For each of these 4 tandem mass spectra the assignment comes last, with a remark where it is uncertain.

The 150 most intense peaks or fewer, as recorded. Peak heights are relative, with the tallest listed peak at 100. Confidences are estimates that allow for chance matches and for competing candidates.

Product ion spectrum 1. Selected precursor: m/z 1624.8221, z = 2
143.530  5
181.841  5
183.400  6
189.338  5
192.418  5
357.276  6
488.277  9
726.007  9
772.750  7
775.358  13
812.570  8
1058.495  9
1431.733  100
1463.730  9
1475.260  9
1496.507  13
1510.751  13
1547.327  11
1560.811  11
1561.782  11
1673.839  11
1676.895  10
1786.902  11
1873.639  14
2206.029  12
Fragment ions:
mz,ion
488.277,y4
1431.733,y12
1560.811,y13
775.358,b7
Top candidate: TSLLDNMIGVGDM(ox)VLLEPLNEETFINNLK
How sure: low, 55%

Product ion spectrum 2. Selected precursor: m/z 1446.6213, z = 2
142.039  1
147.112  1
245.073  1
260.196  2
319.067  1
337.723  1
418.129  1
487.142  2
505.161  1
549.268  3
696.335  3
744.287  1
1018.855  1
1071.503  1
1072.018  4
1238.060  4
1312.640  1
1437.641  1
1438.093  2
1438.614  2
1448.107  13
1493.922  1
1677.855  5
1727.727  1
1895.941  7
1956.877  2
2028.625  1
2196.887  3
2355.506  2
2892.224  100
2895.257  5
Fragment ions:
mz,ion
147.112,y1
260.196,y2
549.268,y5
696.335,y6
1677.855,y14
1895.941,y16
1071.503,y18++
1238.060,y21++
418.129,b3
505.161,b4
2196.887,b18
487.142,b4-H2O
1437.641,precursor-H2O++
1438.093,precursor-NH3++
2892.224,precursor
Top candidate: (ac)-MEDSMDMDMSPLRPQNYLFGCELK
How sure: high, 90%

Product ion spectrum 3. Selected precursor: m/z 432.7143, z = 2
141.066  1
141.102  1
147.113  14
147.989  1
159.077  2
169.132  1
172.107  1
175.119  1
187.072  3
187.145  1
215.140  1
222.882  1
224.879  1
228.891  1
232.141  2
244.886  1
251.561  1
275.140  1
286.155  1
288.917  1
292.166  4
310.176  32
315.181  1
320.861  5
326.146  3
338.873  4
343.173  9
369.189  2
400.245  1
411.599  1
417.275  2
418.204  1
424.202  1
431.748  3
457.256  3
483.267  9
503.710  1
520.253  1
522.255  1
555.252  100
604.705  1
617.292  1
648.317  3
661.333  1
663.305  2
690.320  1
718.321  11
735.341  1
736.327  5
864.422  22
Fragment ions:
mz,ion
147.113,y1
310.176,y2
522.255,y4
187.072,b2
343.173,b3
555.252,b5
718.321,b6
292.166,y2-H2O
661.333,y5-NH3
326.146,b3-NH3
159.077,a2
315.181,a3
690.320,a6
424.202,precursor-NH3++
864.422,precursor
369.189,RPD internal
Top candidate: GERPDYK
How sure: high, 95%

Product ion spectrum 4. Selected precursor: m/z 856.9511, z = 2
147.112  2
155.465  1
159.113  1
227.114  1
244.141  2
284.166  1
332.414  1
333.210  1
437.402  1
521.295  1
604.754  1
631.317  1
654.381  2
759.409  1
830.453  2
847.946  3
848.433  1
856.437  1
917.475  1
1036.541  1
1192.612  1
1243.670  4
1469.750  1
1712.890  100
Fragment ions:
mz,ion
147.112,y1
333.210,y3
521.295,y5
1469.750,y14
244.141,b2
759.409,b7
830.453,b8
917.475,b9
1192.612,b11
227.114,b2-NH3
631.317,b12-H2O++
847.946,precursor-H2O++
848.433,precursor-NH3++
1712.890,precursor
Top candidate: SRPFTVAASFQSTSVK
How sure: high, 90%

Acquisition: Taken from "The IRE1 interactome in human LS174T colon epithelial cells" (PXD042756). The sample originates from Homo sapiens. enzyme=trypsin. Measurements were performed with Q Exactive as the instrument. Processing: isotope clusters collapsed and converted to charge 1; other peaks left as measured.